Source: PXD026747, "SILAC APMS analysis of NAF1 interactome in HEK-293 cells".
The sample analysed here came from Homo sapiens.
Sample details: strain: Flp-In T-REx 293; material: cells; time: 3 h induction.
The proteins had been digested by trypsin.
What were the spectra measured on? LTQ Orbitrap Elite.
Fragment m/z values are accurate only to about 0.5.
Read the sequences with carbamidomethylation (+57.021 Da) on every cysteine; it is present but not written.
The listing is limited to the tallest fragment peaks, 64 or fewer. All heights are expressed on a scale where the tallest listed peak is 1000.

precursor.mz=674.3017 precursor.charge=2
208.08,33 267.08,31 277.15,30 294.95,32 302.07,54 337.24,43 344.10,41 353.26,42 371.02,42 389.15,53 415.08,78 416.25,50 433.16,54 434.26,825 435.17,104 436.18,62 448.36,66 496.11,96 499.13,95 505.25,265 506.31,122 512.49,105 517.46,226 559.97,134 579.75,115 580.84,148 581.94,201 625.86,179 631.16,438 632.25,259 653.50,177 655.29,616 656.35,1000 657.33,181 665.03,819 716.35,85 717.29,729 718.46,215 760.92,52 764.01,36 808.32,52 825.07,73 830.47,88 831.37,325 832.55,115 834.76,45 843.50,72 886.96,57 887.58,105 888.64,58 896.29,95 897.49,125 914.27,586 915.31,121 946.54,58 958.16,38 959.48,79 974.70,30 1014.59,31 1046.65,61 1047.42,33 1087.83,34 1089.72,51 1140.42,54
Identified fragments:
  208.08 y2
  337.24 y3
  434.26 y4
  505.25 y5
  717.29 y7
  831.37 y8
  959.48 y9
  302.07 b3
  389.15 b4
  631.16 b6
  914.27 b9
  1140.42 b11
  371.02 b4-H2O
  499.13 b5-H2O
  896.29 b9-H2O
  665.03 prec-H2O^2
  435.17 y4 iso1
  718.46 y7 iso1
  832.55 y8 iso1
  915.31 b9 iso1
Call: DADSQNPDAPEGK[Label:2H(4)] (confidence 0.99)
Mods: a SILAC label on K13
Formula: C53H78[2H]4N16O25
Calculated mass: 1346.5888 Da
Matched intensity: 49%
Bonds covered: 8 of 12
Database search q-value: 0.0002
Protein's organism: Homo sapiens
Observed mass: 1346.589 Da
Stretches of unproven order: D1-D3, P7-D8, G12-K13